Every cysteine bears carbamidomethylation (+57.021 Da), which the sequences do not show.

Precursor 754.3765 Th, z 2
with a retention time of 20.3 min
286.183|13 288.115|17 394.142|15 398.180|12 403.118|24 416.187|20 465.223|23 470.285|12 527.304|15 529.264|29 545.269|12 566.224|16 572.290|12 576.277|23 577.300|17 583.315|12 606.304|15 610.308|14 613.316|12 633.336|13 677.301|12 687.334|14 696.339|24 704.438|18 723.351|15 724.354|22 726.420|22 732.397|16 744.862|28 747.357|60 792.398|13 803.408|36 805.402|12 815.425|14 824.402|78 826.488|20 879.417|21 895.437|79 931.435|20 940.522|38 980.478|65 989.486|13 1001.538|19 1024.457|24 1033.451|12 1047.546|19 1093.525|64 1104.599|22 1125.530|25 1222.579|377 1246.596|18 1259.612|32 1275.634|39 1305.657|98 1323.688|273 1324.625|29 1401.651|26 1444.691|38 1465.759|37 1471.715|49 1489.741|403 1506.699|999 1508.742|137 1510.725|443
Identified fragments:
b3: 286.183
y5: 576.277
b6: 613.316
y6: 723.351
y7: 824.402
y8: 895.437
y10: 1125.530
y11: 1222.579
Possible sequences:
1) LATPTEATFSDAQR | 0.99
Mods: none; Molecular formula: C64H102N18O24; Error: +4.6 ppm; Bond coverage: 6 of 13; Order not fixed by the main ion series: L1-T3, T5-E6, S10-R14

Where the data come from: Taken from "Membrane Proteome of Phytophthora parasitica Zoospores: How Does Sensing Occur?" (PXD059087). The sample analysed here came from Phytophthora nicotianae. Recorded for this sample: material: zoospore flagella membrane fraction; time: zoospore stage; medium: V8 liquid medium, then 2% water agar for 7 days, zoospores released in water; extract: membrane-enriched (Mem-PER), SDS-PAGE gel band in-gel tryptic digest. Cleavage enzyme: trypsin. MS used: timsTOF Pro.